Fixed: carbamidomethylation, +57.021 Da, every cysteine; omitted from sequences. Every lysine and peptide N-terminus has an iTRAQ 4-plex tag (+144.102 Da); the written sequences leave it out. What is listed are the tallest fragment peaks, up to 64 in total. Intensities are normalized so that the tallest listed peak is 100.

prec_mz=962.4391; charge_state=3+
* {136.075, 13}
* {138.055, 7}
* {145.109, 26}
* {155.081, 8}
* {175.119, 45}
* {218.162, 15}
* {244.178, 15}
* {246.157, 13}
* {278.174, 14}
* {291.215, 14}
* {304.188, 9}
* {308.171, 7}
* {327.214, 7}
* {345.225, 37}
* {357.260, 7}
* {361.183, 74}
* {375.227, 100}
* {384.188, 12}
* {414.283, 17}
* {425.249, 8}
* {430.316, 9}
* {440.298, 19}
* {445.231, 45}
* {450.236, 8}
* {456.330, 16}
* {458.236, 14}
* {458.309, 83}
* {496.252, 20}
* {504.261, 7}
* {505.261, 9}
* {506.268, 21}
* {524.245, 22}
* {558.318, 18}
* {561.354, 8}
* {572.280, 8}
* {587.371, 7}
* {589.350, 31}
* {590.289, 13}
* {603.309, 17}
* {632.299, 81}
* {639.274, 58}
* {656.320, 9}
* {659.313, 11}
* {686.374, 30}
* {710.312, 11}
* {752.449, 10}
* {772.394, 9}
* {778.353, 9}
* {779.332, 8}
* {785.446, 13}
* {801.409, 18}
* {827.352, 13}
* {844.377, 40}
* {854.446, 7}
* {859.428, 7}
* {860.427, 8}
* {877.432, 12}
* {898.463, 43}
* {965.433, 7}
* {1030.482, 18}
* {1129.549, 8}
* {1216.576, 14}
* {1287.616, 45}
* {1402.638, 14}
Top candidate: SSPSSSLSPGSGGTDSDSSYPPTPTTER
Confidence in the match: strong
Monoisotopic mass: 2884.2968 Da; Error: -0.5 ppm; Protein: Calmin (Clmn, Q8C5W0); Location: 150-177; Species: Mus musculus
Ions assigned:
  136.075 immonium Y
  145.109 intact tag
  175.119 y1
  572.280 b5-H2O
  590.289 b5
  603.309 y5
  659.313 b6-H2O
  772.394 b7-H2O
  801.409 y7
  859.428 b8-H2O
  860.427 b8-H2O iso1
  877.432 b8
  898.463 y8

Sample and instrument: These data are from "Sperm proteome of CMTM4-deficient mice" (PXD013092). The sample was sourced from Mus musculus. Digestion: trypsin. These spectra were measured on Q Exactive.